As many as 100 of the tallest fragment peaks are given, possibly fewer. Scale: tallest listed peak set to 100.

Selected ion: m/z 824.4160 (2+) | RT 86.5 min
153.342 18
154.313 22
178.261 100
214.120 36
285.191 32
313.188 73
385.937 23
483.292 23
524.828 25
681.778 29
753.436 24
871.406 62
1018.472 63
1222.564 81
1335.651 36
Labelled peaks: y8 = 871.41 | y9 = 1018.47 | y11 = 1222.56 | y12 = 1335.65 | b2 = 214.12 | b3 = 313.19 | b5 = 483.29 | a3 = 285.19
Interpretation: [Carbamyl]-LGVLGFFSTGDQHAR (uncertain, 40%) or something else (uncertain, 60%)
Measured neutral mass: 1646.817 Da

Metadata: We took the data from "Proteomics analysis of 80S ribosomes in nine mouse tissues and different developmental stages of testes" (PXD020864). The sample was sourced from Mus musculus. Enzyme: trypsin. Peptides were fragmented with HCD and the spectra were recorded on Orbitrap Fusion Lumos.